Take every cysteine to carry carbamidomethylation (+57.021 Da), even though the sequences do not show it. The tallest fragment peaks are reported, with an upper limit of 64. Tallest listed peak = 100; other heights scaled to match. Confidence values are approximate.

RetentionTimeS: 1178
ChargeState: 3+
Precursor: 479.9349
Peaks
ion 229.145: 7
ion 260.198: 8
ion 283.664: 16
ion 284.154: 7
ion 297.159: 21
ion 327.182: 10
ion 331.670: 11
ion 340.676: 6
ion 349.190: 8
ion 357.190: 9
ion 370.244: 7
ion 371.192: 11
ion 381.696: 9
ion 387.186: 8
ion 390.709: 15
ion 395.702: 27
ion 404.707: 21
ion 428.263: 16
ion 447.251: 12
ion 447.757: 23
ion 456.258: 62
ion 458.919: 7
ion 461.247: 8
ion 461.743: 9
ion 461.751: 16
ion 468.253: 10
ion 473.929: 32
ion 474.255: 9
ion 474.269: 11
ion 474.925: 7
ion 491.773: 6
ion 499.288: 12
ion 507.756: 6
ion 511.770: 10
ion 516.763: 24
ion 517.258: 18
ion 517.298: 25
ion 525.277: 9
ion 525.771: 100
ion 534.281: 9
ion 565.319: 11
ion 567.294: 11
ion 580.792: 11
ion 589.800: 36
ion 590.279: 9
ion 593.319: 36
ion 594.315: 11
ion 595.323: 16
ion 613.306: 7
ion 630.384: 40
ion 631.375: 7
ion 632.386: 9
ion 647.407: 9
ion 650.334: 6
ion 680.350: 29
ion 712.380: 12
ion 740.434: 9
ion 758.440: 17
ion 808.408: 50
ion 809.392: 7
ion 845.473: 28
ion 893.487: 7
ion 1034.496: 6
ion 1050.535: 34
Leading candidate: AREVHSQIEQIK, almost certain, 99%
Mods: none; Formula: C61H104N20O20; Calculated monoisotopic mass: 1436.7736 Da; Explained intensity: 69%; Bond coverage: 8 of 11; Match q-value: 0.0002; Protein match: DNA-directed RNA polymerase subunit Rpo1C (rpo1C, A0ABY6HP60); Residues: 143-154; Organism: Candidatus Lokiarchaeum; Neutral mass: 1436.783 Da
Peak identities: y2 at 260.198; b5++ at 297.159; b6-H2O++ at 331.670; b6++ at 340.676; b3 at 357.190; y3-H2O at 370.244; QIE internal at 371.192; b7-H2O++ at 395.702; b7++ at 404.707; a4 at 428.263; b4 at 456.258; b8++ at 461.247; precursor-H2O+++ at 473.929; precursor-NH3+++ at 474.255; y8++ at 491.773; y4-H2O at 499.288; b9-H2O++ at 516.763; b9-NH3++ at 517.258; y4 at 517.298; b9++ at 525.771; a5 at 565.319; b10-H2O++ at 580.792; b10++ at 589.800; b5 at 593.319; y5 at 630.384; b6 at 680.350; y6-H2O at 740.434; y6 at 758.440; b7 at 808.408; y7 at 845.473; b9 at 1050.535

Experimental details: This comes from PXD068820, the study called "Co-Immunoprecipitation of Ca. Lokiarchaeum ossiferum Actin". Species of origin: Candidatus Lokiarchaeum ossiferum. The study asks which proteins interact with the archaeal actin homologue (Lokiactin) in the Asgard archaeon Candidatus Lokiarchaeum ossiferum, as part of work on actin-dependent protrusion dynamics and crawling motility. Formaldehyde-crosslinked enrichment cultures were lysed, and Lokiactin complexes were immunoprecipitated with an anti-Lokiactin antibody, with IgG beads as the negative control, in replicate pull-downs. Recorded for this sample: material: formaldehyde-crosslinked cell lysate; treatment: IgG beads (control); extract: immunoprecipitation, on-bead digest. The digestion used trypsin. The instrument in this experiment was timsTOF HT.